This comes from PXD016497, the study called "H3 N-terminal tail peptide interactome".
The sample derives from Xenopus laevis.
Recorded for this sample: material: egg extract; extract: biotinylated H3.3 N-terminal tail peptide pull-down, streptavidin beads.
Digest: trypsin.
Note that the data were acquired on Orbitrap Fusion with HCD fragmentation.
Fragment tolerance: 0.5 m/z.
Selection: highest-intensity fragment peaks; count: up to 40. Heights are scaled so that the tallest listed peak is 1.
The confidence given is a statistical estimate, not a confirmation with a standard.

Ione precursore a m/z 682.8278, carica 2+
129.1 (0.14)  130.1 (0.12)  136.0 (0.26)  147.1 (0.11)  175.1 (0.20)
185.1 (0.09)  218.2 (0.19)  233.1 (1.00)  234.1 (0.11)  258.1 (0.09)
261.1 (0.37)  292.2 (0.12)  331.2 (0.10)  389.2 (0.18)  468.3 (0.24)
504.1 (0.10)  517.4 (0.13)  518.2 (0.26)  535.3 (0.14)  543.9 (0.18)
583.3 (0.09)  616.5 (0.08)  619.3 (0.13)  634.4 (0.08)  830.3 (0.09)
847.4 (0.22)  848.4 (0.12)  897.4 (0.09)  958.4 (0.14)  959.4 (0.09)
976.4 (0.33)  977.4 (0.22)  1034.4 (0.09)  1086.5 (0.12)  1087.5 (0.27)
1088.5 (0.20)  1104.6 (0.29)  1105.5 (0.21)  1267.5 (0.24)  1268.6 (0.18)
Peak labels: y1-18 129.1, imm. Y 136.0, y1 147.1, y2 218.2, a2 233.1, b2 261.1, y5^2+ 292.2, y3 331.2, b3 389.2, y4 468.3, b4 518.2, y9-18^2+ 543.9, y5 583.3, y10^2+ 634.4, y7-17 830.3, y7 847.4, y7 13C 848.4, b7 897.4, y8-18 958.4, y8 976.4, y8 13C 977.4, b8 1034.4, y9-18 1086.5, y9-17 1087.5, y9-17 13C 1088.5, y9 1104.6, y9 13C 1105.5, y10 1267.5, y10 13C 1268.6
Assignment: PYQEYTDHLAK
How sure: 99%
Formula: C62H89N15O20; Precursor error: +0.2 ppm; Cleavages seen: 9 of 10